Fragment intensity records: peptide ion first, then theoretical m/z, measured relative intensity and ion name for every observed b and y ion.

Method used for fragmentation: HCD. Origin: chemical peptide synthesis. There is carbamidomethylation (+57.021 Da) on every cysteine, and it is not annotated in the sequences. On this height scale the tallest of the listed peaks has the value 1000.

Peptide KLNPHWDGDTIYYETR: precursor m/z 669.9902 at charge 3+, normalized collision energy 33
175.119; 327 (y1)
242.186; 60 (b2)
276.167; 471 (y2)
284.640; 13 (y4^2+)
295.674; 15 (b5^2+)
356.229; 103 (b3)
366.172; 29 (y5^2+)
388.714; 38 (b6^2+)
405.209; 219 (y3)
446.227; 115 (b7^2+)
453.282; 25 (b4)
474.738; 28 (b8^2+)
532.251; 258 (b9^2+)
568.273; 563 (y4)
582.775; 146 (b10^2+)
590.341; 215 (b5)
639.317; 38 (b11^2+)
731.336; 1000 (y5)
776.420; 22 (b6)
778.344; 122 (y12^2+)
826.871; 49 (y13^2+)
844.420; 198 (y6)
891.447; 32 (b7)
945.468; 138 (y7)
1060.495; 28 (y8)
1063.496; 57 (b9)
1117.516; 126 (y9)
1164.543; 69 (b10)
1232.543; 101 (y10)
1418.622; 49 (y11)

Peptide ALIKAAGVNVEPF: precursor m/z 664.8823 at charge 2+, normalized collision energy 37
166.086; 97 (y1)
185.128; 62 (b2)
263.139; 1000 (y2)
298.213; 32 (b3)
392.182; 5 (y3)
419.761; 7 (b9^2+)
426.307; 15 (b4)
497.345; 53 (b5)
568.382; 35 (b6)
625.403; 33 (b7)
724.472; 45 (b8)
838.515; 58 (b9)
937.583; 10 (b10)
1066.625; 10 (b11)

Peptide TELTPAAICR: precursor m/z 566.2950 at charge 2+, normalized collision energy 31
175.119; 23 (y1)
231.098; 468 (b2)
335.150; 16 (y2)
344.182; 342 (b3)
344.184; 342 (y6^2+)
394.708; 31 (y7^2+)
445.229; 98 (b4)
448.234; 28 (y3)
519.271; 57 (y4)
590.308; 58 (y5)
687.361; 1000 (y6)
788.408; 266 (y7)
901.492; 266 (y8)
1030.535; 3 (y9)

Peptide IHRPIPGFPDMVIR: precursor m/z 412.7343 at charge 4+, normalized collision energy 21
175.119; 222 (y1)
194.139; 39 (y3^2+)
251.150; 58 (b2)
288.203; 781 (y2)
365.699; 274 (y6^2+)
386.235; 309 (b7^2+)
387.271; 719 (y3)
459.769; 1000 (b8^2+)
518.312; 495 (y4)
565.809; 845 (b10^2+)
617.388; 65 (b5)
631.329; 160 (b11^2+)
633.339; 242 (y5)
771.462; 168 (b7)
918.531; 74 (b8)

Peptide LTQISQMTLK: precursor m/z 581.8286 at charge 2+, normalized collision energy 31
147.113; 585 (y1)
215.139; 478 (b2)
260.197; 152 (y2)
343.198; 236 (b3)
361.245; 137 (y3)
474.763; 68 (y8^2+)
492.285; 247 (y4)
525.287; 72 (y9^2+)
620.344; 136 (y5)
707.376; 1000 (y6)
820.460; 768 (y7)
948.518; 479 (y8)
1049.566; 149 (y9)

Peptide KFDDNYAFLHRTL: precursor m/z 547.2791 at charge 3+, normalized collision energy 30
132.102; 13 (y1)
233.150; 17 (y2)
263.658; 250 (y4^2+)
276.171; 37 (b2)
310.637; 7 (b5^2+)
320.200; 164 (y5^2+)
389.251; 241 (y3)
391.198; 37 (b3)
392.169; 36 (b6^2+)
393.735; 205 (y6^2+)
427.688; 64 (b7^2+)
429.253; 85 (y7^2+)
501.222; 11 (b8^2+)
506.225; 71 (b4)
510.785; 40 (y8^2+)
526.310; 1000 (y4)
567.806; 81 (y9^2+)
620.267; 295 (b5)
625.320; 85 (y10^2+)
626.293; 40 (b10^2+)
639.394; 608 (y5)
682.833; 314 (y11^2+)
704.344; 15 (b11^2+)
756.367; 534 (y12^2+)
783.331; 290 (b6)
786.462; 698 (y6)
854.368; 268 (b7)
857.499; 245 (y7)
1001.436; 139 (b8)
1020.562; 34 (y8)
1114.520; 30 (b9)
1134.605; 8 (y9)

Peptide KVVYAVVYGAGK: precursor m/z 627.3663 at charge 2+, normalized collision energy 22
147.113; 66 (y1)
204.134; 201 (y2)
228.171; 624 (b2)
275.171; 68 (y3)
327.239; 536 (b3)
332.193; 215 (y4)
464.250; 13 (y9^2+)
490.302; 228 (b4)
495.256; 273 (y5)
513.785; 33 (y10^2+)
554.313; 5 (b11^2+)
561.340; 199 (b5)
594.325; 256 (y6)
660.408; 145 (b6)
693.393; 261 (y7)
759.476; 90 (b7)
764.430; 350 (y8)
922.540; 54 (b8)
927.493; 557 (y9)
979.561; 29 (b9)
1026.562; 1000 (y10)
1050.598; 65 (b10)
1107.620; 38 (b11)
1125.630; 498 (y11)

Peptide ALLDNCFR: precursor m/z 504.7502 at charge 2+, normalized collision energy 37
175.119; 209 (y1)
185.128; 445 (b2)
298.213; 11 (b3)
298.634; 5 (y4^2+)
322.187; 90 (y2)
412.690; 8 (y6^2+)
482.218; 113 (y3)
596.261; 895 (y4)
711.288; 992 (y5)
824.372; 1000 (y6)
937.456; 24 (y7)

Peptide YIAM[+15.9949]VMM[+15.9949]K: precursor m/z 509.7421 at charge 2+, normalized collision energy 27
147.113; 36 (y1)
277.155; 232 (b2)
294.148; 57 (y2)
336.150; 4 (y5^2+)
348.192; 32 (b3)
371.668; 61 (y6^2+)
425.189; 70 (y3)
428.210; 43 (y7^2+)
495.227; 18 (b4)
524.257; 80 (y4)
594.296; 16 (b5)
671.292; 89 (y5)
725.336; 13 (b6)
742.330; 1000 (y6)
855.414; 90 (y7)

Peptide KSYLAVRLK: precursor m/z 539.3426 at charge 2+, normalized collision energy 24
147.113; 208 (y1)
216.134; 129 (b2)
466.290; 112 (b8^2+)
475.295; 722 (y8^2+)
515.366; 93 (y4)
586.404; 222 (y5)
699.488; 143 (y6)
862.551; 361 (y7)
931.572; 116 (b8)
949.583; 1000 (y8)

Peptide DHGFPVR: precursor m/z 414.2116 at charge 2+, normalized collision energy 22
175.119; 96 (y1)
253.093; 887 (b2)
274.187; 6 (y2)
277.622; 5 (b5^2+)
310.115; 125 (b3)
327.156; 1 (b6^2+)
356.698; 488 (y6^2+)
371.240; 217 (y3)
457.183; 100 (b4)
518.309; 128 (y4)
554.236; 11 (b5)
575.330; 1000 (y5)
653.304; 29 (b6)